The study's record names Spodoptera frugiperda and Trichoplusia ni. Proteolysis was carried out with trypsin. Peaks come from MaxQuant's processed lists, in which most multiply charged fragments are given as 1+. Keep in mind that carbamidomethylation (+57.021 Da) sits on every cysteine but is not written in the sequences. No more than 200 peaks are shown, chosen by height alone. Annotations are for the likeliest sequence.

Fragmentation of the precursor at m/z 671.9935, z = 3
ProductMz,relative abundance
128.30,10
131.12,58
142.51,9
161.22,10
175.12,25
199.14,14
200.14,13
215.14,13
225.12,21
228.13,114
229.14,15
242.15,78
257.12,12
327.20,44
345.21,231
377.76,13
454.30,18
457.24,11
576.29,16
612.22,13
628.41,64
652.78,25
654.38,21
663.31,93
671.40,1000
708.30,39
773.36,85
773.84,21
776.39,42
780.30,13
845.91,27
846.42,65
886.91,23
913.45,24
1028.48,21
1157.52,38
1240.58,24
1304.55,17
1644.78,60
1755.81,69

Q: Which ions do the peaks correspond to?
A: 175.12 -> y_1, 663.31 -> y_6, 776.39 -> y_7, 913.45 -> y_8, 457.24 -> y_8++, 1028.48 -> y_9, 1157.52 -> y_10, 1304.55 -> y_11, 652.78 -> y_11++, 773.36 -> y_13++, 1644.78 -> y_14, 886.91 -> y_15++, 242.15 -> b_2, 708.30 -> y_12-NH3++, 1755.81 -> y_15-NH3, 225.12 -> b_2-NH3, 200.14 -> int(QV-CO), 228.13 -> int(QV), 229.14 -> int(QV) isotope

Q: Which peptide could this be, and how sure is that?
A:
#1 LQQVLQM(ox)EN(deam)HISSQADR	99%

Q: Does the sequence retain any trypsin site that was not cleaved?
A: No, none.

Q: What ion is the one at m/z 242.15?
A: The m/z 242.15 peak is b_2, meaning the first 2 residues (LQ), charge 1+.

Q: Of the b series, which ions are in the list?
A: b2.

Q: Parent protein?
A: SFRICE_008262 (SFRICE_008262, A0A2H1VCV7, Spodoptera frugiperda), residues 612 to 628; the same sequence is also encoded elsewhere (other genes: 2).